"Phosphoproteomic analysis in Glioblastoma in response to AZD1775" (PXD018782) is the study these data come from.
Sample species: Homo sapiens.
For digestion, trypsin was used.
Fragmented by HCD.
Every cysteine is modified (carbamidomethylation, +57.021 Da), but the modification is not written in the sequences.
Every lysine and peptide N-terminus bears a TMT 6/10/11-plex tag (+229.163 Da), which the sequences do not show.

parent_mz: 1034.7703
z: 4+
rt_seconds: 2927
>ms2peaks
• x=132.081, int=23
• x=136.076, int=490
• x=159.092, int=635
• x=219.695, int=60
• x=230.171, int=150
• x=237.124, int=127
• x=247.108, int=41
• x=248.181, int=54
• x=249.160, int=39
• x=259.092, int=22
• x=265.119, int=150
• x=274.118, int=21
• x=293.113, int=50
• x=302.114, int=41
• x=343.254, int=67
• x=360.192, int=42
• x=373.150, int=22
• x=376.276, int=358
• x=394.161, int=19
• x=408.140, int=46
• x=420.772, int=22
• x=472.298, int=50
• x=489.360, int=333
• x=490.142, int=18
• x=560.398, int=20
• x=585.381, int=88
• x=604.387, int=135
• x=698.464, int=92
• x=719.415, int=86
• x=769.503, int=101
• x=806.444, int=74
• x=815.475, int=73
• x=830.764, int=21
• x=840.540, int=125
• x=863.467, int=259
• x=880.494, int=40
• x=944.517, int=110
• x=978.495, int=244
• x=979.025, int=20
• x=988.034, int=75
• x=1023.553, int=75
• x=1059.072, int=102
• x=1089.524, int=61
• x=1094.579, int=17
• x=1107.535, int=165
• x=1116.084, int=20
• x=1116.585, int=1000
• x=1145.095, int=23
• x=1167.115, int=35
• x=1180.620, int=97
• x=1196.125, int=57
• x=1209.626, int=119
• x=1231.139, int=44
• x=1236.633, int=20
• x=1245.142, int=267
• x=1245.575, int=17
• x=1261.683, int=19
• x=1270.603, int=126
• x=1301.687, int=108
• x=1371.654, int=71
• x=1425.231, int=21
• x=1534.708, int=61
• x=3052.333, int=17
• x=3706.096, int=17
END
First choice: LELLAAYEEVIREESAADWALYTYEDGSDDLK
Conf.: confident, 99%
Modified residues: only the fixed ones; Calculated mass: 4135.0567 Da; Cleavages seen: 26 of 31; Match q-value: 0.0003; Taxon: Homo sapiens; Measured neutral mass: 4135.052 Da; Order not fixed by the main ion series: Y7-E9, V10-R12
Fragment ions: 376.276 y1 | 489.360 y2 | 604.387 y3 | 719.415 y4 | 806.444 y5 | 863.467 y6 | 978.495 y7 | 1107.535 y8 | 1270.603 y9 | 1371.654 y10 | 1534.708 y11 | 343.254 b1 | 472.298 b2 | 585.381 b3 | 698.464 b4 | 769.503 b5 | 840.540 b6 | 1261.683 b9 | 815.475 b12^2 | 944.517 b14^2 | 988.034 b15^2 | 1023.553 b16^2 | 1059.072 b17^2 | 1116.585 b18^2 | 1209.626 b19^2 | 1245.142 b20^2 | 1301.687 b21^2 | 1089.524 y8-H2O | 979.025 b15-H2O^2 | 1236.633 b20-NH3^2 | 1425.231 b23-NH3^2 | 237.124 internal YT-CO | 247.108 internal YT-H2O | 259.092 internal EE | 265.119 internal YT | 274.118 internal DW-CO | 293.113 internal YE | 302.114 internal DW | 373.150 internal ADW | 394.161 internal TYE | 408.140 internal YED | 136.076 Imm-Y | 159.092 Imm-W | 230.171 cleaved tag